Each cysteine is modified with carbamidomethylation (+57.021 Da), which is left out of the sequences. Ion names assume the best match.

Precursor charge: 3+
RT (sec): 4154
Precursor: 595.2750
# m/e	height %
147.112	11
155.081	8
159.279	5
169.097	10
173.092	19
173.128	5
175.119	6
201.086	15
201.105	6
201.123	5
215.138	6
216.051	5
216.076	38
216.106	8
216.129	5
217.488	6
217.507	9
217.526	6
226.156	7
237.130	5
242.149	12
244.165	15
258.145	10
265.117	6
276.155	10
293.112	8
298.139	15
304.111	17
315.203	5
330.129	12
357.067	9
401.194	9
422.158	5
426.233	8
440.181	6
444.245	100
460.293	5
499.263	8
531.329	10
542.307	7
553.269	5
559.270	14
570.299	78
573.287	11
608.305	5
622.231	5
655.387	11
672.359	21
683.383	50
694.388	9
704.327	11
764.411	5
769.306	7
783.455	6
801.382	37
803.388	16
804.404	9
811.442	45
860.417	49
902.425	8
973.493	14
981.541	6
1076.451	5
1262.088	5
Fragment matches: y1 +K (147.112); y2 +P (244.165); y3 +A (315.203); y4 +E (444.245); y5 +E (573.287); y6 +M (704.327); y7 +P (801.382); y7²⁺ (401.194); y8 +T (902.425); b2 +AE (201.086); b3 +E (330.129); b5 +YE (622.231); b6 +F (769.306); y2-H2O (226.156); y4-H2O (426.233); a2 (173.092); EAP internal (298.139); EEY internal (422.158); YEF internal (440.181); YEFL internal (553.269)
Plausible peptides:
1. AEEYEFLTPMEEAPK (0.99)
Modified residues: none
Chemical formula: C80H118N16O28S
Explained intensity: 35%
Backbone bonds with an ion: 12 of 14
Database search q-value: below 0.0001
Order not shown by the fragments: A1-E2, Y4-E5

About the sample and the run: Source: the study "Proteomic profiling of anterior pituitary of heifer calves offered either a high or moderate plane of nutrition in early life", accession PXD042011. The sample originates from Bos taurus. Recorded for this sample: material: anterior pituitary; time: 21 weeks of age. Protein cleavage by trypsin. Fragmentation was carried out by HCD, with Q Exactive HF as the instrument.